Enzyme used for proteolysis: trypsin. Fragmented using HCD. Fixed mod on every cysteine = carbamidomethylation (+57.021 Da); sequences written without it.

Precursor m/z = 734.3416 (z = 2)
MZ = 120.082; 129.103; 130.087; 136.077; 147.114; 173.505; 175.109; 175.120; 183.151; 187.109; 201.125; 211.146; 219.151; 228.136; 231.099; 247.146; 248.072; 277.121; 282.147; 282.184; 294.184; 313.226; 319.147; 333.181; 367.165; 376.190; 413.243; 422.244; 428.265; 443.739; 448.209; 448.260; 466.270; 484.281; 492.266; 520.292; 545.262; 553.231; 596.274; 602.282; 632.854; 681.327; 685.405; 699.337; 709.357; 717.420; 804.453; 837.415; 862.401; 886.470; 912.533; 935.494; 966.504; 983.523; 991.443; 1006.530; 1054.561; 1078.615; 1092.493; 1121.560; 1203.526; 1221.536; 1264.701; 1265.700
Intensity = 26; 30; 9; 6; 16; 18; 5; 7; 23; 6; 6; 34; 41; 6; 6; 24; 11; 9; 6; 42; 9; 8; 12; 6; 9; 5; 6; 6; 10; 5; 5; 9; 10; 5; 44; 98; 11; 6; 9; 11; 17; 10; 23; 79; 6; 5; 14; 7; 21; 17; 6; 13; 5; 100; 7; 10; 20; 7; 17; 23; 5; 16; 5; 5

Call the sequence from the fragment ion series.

Neutral precursor mass: 1466.669 Da, from m/z 734.3416 at charge 2+.

y ions read from the C-terminal end; the starting point is water plus a proton (19.018):
y1 147.114: +128.096 = K
y 333.181: +186.067 = a gap consistent with W, or A + D, or E + G
y 448.209: +115.028 = a mass that would fit D
y 545.262: +97.053 = P
y 602.282: +57.020 = G
y 699.337: +97.055 = P
y 862.401: +163.064 = Y
y 991.443: +129.042 = E
y 1092.493: +101.050 = T
y 1221.536: +129.043 = E
Remainder from the last y ion to MH+: 246.14 = a gap consistent with F + V

b-ion series, N-terminus onward, starting at 1.007 (a proton):
b2 247.146: +246.139 = a gap consistent with F + V
b3 376.190: +129.044 = E

So far the sequence reads [gap 246.139]ETEYPGP[gap 115.028][gap 186.067]K, with masses in place of the unread parts.

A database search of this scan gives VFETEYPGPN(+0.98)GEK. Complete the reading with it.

The gap of 246.139 is VF, calculated 246.137.
The gap of 115.028 is N(+0.98), calculated 115.027.
The gap of 186.067 is GE, calculated 186.064.
Total: 1466.657 Da calculated, 1466.669 Da from the precursor.

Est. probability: 0.98
Explained peaks: 120.082 = immonium F; 129.103 = y1-H2O+; 130.087 = y1-NH3+; 136.077 = immonium Y; 147.114 = y1+; 219.151 = a2+; 247.146 = b2+; 333.181 = y3+; 367.165 = PGPN(+0.98) internal; 376.190 = b3+; 448.209 = y4+; 545.262 = y5+; 553.231 = PGPN(+0.98)GE internal; 602.282 = y6+; 681.327 = y7-H2O+; 699.337 = y7+; 862.401 = y8+; 991.443 = y9+; 1092.493 = y10+; 1203.526 = y11-H2O+; 1221.536 = y11+